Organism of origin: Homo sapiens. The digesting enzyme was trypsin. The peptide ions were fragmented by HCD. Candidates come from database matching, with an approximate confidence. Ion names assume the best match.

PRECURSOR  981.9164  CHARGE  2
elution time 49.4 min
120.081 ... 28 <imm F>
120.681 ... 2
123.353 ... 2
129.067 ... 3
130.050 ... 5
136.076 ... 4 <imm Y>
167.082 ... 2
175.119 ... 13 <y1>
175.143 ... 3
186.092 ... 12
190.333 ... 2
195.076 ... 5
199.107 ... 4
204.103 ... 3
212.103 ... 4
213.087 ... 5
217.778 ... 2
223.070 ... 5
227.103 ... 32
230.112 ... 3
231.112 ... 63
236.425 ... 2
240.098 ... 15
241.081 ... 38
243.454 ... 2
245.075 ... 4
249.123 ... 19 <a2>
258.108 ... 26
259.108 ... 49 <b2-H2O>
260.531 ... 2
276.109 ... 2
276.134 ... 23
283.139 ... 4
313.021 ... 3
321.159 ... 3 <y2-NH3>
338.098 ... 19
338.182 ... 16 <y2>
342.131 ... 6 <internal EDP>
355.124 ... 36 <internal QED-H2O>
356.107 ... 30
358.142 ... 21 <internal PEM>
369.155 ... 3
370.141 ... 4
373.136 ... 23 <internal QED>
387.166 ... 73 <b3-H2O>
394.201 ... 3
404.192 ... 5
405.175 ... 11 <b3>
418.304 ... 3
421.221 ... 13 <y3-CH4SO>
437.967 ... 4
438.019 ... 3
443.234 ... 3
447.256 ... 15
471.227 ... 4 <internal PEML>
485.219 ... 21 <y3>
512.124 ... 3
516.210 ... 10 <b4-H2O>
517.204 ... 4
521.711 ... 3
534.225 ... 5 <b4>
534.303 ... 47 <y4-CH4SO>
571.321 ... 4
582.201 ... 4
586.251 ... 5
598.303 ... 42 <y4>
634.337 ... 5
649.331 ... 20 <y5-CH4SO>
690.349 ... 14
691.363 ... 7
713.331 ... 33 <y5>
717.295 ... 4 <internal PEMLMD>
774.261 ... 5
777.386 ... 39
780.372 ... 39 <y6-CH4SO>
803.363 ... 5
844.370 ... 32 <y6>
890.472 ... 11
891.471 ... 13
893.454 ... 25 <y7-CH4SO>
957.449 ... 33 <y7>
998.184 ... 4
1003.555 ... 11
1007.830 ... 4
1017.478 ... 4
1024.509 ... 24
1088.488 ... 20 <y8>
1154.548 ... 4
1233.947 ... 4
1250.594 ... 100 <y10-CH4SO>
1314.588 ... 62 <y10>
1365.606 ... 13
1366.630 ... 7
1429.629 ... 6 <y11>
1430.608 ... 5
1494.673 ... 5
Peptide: EFQEDPEMLMDLM[Oxidation]YR
Probability correct: 0.95
Calculated monoisotopic mass: 1961.8209 Da | Backbone bonds with an ion: 11 of 14 | Protein's organism: Homo sapiens | Measured neutral mass: 1961.818 Da